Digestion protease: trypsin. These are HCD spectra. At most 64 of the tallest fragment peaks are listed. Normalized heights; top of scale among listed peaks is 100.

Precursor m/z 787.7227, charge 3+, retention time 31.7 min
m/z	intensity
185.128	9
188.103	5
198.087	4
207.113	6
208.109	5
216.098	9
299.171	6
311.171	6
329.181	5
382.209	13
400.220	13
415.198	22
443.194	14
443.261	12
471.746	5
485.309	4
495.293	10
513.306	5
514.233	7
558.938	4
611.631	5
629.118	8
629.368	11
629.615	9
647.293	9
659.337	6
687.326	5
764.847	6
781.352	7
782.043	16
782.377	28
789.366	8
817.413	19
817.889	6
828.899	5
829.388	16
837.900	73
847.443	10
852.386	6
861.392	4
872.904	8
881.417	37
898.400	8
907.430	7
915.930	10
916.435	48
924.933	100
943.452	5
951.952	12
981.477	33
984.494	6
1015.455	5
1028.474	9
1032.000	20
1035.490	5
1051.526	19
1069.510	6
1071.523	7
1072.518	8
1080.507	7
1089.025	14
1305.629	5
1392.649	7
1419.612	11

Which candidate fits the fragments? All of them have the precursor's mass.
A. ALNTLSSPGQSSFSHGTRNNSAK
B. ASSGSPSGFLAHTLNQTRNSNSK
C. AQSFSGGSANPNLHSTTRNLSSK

Option A: ALNTLSSPGQSSFSHGTRNNSAK. Totals of matched b and y ions: 17 for A, 1 for B and 2 for C.

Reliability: almost certain, 99%
What each peak is: 185.128 is b2 | 188.103 is int(NT-CO) | 198.087 is int(NT-H2O) | 216.098 is int(NT) | 299.171 is b3 | 311.171 is int(LNT-H2O) | 329.181 is int(LNT) | 382.209 is b4-H2O | 400.220 is b4 | 485.309 is a5 | 495.293 is b5-H2O | 513.306 is b5 | 782.043 is precursor-NH3^3+ | 782.377 is precursor-NH3^3+ isotope | 789.366 is y15^2+ | 828.899 is y16-H2O^2+ | 829.388 is y16-NH3^2+ | 837.900 is y16^2+ | 847.443 is y8 | 872.904 is y17-NH3^2+ | 881.417 is y17^2+ | 915.930 is y18-H2O^2+ | 916.435 is y18-NH3^2+ | 924.933 is y18^2+ | 981.477 is y19^2+ | 984.494 is y9 | 1032.000 is y20^2+ | 1071.523 is y10 | 1072.518 is b21^2+ | 1080.507 is y21-NH3^2+ | 1089.025 is y21^2+ | 1305.629 is y12 | 1392.649 is y13